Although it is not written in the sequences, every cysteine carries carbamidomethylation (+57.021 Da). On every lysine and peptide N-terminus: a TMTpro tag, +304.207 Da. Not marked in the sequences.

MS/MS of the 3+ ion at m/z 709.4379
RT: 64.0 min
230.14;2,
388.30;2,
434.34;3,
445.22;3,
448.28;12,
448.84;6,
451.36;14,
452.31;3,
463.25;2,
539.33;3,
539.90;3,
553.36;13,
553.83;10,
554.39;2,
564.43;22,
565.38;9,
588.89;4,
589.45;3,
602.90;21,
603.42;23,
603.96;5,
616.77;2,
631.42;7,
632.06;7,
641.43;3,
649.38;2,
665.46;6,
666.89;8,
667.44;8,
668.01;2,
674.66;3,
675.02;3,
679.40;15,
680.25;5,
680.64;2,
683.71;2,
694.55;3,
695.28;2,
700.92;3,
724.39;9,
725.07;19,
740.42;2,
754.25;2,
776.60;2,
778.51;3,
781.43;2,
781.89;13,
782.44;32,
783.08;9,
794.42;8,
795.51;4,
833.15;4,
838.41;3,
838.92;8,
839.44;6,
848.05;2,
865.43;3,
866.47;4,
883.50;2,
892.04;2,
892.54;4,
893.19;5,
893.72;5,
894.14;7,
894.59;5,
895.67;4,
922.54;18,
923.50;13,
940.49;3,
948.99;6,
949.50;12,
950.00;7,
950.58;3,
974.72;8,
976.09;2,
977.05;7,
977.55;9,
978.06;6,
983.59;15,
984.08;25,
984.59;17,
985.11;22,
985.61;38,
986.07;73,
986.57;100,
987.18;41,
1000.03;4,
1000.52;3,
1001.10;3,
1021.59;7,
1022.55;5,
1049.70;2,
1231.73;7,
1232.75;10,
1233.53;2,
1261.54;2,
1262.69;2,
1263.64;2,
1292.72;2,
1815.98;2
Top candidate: GTKPIVGADDLK, firm, 99%
Molecular formula: C77[13C]21H167N17[15N]6O27
Mass error: -0.5 ppm
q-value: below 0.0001
Order not shown by the fragments: G1-T2, P4-I5
Assignments:
  434.34 y1-NH3
  445.22 b2-H2O
  448.28 b3^2+
  451.36 y1
  452.31 y1 13C
  463.25 b2
  553.36 b5^2+
  564.43 y2
  565.38 y2 13C
  602.90 b6^2+
  631.42 b7^2+
  666.89 b8^2+
  679.40 y3
  680.25 y3 13C
  724.39 b9^2+
  782.44 b10^2+
  794.42 y4
  795.51 y4 13C
  865.43 y5
  922.54 y6
  923.50 y6 13C
  974.72 b4-H2O
  1021.59 y7
  1022.55 y7 13C
  1231.73 y9

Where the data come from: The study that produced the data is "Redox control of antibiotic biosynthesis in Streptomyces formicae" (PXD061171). Species of origin: Streptomyces formicae. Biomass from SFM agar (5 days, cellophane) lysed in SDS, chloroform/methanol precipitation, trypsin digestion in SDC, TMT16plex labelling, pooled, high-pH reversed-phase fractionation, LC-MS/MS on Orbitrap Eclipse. Sample conditions: material: whole-cell biomass; medium: SFM agar; time: 5 days growth. Peptides were produced with trypsin as the protease. MS instrument: Orbitrap Eclipse | fragmentation: CID. Fragments were measured at unit resolution, so match them within 0.5 m/z.